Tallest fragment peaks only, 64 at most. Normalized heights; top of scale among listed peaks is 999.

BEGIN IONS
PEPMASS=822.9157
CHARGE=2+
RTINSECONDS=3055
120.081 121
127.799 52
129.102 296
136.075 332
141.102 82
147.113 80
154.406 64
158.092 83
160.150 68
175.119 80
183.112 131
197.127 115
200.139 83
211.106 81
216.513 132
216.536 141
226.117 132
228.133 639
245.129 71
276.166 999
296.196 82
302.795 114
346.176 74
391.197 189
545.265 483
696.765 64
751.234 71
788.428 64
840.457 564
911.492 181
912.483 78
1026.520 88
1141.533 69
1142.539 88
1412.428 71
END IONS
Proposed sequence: LNYLDDAPVVPGDTR
How sure: 99%
Next best: n/a
Mods: none; Chemical formula: C72H113N19O25; Cleavages seen: 8 of 14; Measured neutral mass: 1643.817 Da; Order taken from the database: L1-N2, L4-D5, P8-V10, P11-D13
Matched peaks: {"y2": 276.166, "b2": 228.133, "y8": 840.457, "y5": 545.265, "imm. Y": 136.075, "b3": 391.197, "y9": 911.492, "internal PV": 197.127, "y10": 1026.520, "y1-NH3": 158.092, "a2": 200.139, "internal PVV": 296.196, "b2-NH3": 211.106, "y1": 175.119}

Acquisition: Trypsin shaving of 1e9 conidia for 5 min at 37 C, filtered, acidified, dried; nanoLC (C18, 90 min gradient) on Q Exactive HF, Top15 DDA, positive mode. Conditions of this sample: material: conidial surface peptides (trypsin shaving); medium: potato dextrose agar. For digestion, trypsin was used. The mass spectrometer used for acquisition was Q Exactive HF.